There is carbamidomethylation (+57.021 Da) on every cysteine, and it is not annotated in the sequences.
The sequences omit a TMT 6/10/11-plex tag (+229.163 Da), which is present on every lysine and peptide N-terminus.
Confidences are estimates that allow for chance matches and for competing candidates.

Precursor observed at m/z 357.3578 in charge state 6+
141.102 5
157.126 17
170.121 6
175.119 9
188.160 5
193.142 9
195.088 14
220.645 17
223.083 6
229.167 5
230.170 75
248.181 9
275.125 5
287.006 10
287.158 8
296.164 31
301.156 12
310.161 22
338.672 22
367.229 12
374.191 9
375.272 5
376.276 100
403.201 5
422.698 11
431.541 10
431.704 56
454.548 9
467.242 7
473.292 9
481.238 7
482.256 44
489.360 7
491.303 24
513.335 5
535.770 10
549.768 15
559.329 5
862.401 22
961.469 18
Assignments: internal HG (195.088), intact tag (230.170), internal HH (275.125), b3-18^2+ (301.156), b3^2+ (310.161), b4^2+ (338.672), b1 (367.229), b5^2+ (374.191), y1 (376.276), b6-18^2+ (422.698), b10^3+ (431.541), b6^2+ (431.704), y2-18 (473.292), b7^2+ (481.238), b2 (482.256), y2 (491.303), b8^2+ (549.768), b6 (862.401), b7 (961.469)
Best candidate: HDHGADVHHGSVGLDK
Match confidence: confident, 99%
Chemical formula: C86[13C]8H145N27[15N]2O28 | Monoisotopic mass: 2138.1023 Da | Precursor mass error: +0.4 ppm | Bonds covered: 11 of 15 | Protein's organism: Mus musculus | Order not shown by the fragments: H9-G10, S11-L14

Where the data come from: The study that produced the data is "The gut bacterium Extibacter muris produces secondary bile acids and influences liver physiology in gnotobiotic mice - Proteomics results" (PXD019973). The sample originates from Mus musculus. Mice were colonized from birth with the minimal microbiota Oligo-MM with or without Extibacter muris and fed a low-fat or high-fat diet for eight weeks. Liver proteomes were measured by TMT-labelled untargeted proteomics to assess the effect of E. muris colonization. Experimental condition: material: liver. Protein cleavage by trypsin. Mass spectrometer used: Q Exactive HF.